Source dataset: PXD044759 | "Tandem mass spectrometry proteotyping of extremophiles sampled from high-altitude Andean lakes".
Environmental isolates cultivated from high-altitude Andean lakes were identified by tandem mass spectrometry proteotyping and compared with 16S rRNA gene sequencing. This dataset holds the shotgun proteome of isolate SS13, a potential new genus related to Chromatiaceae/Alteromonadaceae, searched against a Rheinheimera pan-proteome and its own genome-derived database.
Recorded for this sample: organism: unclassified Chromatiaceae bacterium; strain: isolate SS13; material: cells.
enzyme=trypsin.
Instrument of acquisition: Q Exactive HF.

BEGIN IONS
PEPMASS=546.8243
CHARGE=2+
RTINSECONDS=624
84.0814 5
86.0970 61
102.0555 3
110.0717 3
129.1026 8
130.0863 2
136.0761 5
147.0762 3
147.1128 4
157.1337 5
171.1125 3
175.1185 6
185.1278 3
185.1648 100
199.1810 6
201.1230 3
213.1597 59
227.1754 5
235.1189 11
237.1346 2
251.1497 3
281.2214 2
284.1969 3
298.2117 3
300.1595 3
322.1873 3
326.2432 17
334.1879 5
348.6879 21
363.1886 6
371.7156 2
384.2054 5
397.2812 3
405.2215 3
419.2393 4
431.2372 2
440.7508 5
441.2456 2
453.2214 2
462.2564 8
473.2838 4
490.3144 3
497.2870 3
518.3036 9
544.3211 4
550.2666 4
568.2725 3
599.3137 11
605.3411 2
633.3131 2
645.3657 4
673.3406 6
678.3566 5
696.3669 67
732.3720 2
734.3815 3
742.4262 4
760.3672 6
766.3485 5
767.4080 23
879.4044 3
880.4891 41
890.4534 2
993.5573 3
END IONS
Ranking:
#1 VILAPHVSEK (prob. 0.99)
Formula: C50H85N13O14
Monoisotopic mass: 1091.6339 Da
Error: +0.1 ppm
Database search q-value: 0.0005
Neutral mass: 1091.634 Da
Order taken from the database: S8-E9
Peaks accounted for:
- 147.1128: y1
- 363.1886: y3
- 462.2564: y4
- 599.3137: y5
- 300.1595: y5(2+)
- 696.3669: y6
- 348.6879: y6(2+)
- 767.4080: y7
- 384.2054: y7(2+)
- 880.4891: y8
- 440.7508: y8(2+)
- 497.2870: y9(2+)
- 213.1597: b2
- 326.2432: b3
- 397.2812: b4
- 129.1026: y1-18
- 130.0863: y1-17
- 678.3566: y6-18
- 185.1648: a2
- 157.1337: LA-28 internal
- 185.1278: LA internal
- 199.1810: IL-28 internal
- 227.1754: IL internal
- 235.1189: PH internal
- 237.1346: HV internal
- 298.2117: ILA internal
- 334.1879: PHV internal
- 405.2215: APHV internal
- 419.2393: LAPH internal
- 84.0814: imm(K-17)
- 86.0970: imm(L/I)
- 102.0555: imm(E)
- 110.0717: imm(H)